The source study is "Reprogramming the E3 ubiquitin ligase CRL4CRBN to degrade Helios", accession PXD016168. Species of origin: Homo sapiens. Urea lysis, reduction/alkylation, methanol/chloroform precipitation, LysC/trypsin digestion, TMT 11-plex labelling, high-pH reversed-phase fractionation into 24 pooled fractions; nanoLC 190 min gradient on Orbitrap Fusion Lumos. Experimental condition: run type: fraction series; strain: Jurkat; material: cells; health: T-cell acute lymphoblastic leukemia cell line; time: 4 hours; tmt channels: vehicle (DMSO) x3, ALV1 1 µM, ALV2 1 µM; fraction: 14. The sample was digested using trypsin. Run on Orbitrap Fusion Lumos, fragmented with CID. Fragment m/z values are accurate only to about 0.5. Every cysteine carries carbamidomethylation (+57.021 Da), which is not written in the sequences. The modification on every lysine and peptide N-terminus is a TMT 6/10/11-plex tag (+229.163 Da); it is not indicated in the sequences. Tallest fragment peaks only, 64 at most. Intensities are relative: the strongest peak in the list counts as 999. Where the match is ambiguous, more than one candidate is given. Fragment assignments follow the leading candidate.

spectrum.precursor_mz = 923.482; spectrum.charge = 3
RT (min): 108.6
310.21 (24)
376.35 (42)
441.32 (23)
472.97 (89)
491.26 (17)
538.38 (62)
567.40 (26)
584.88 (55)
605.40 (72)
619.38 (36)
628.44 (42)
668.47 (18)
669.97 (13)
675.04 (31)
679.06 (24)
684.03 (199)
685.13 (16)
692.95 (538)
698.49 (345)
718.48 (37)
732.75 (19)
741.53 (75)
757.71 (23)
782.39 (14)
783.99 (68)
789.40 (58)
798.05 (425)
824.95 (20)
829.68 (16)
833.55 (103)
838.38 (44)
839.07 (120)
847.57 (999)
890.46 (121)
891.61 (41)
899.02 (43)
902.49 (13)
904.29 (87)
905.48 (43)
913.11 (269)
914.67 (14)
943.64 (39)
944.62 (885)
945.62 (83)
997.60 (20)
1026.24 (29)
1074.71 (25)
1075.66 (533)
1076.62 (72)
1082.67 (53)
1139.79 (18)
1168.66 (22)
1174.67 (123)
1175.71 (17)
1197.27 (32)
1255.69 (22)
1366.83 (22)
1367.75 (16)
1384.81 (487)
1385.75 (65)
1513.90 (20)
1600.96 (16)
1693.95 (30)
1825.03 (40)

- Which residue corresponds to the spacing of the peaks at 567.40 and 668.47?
  Observed difference: 101.07. Matching residue: threonine (T). Residue mass: 101.05.

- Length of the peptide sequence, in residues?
  It has 21 residues.

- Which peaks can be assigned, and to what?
  847.57 is y5; 944.62 is y6; 692.95 is y10²⁺ or b11²⁺; 1075.66 is y7; 1384.81 is y10; 798.05 is b13²⁺; 913.11 is b15²⁺; 684.03 is b11-H2O²⁺ or y10-H2O²⁺; 1174.67 is y8; 472.97 is y6²⁺; 904.29 is b15-H2O²⁺; 945.62 is y6+i; 741.53 is b12²⁺; 1076.62 is y7+i; 605.40 is y3; 1385.75 is y10+i; 538.38 is y7²⁺; 584.88 is b9²⁺; 1082.67 is b18²⁺; 376.35 is y1; 628.44 is b10²⁺; 1825.03 is b15; 943.64 is y15²⁺; 718.48 is y4; 619.38 is b10-H2O²⁺; 1197.27 is b20²⁺; 1693.95 is b14; 1026.24 is b17²⁺; 567.40 is b3; 757.71 is y11²⁺; 1168.66 is b9; 1255.69 is b10; 997.60 is b7; 1513.90 is y11; 668.47 is b4; 1175.71 is y8+i; 1600.96 is y12

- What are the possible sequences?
  #1 SLHTNTNGNSEPLVMPEINDK - very strong

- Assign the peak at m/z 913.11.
  mz=913.11; ion=b15²⁺; description=the first 15 residues (SLHTNTNGNSEPLVM), charge 2+

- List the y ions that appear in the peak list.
  y1, y3, y4, y5, y6, y7, y8, y10, y11, y12 and y15.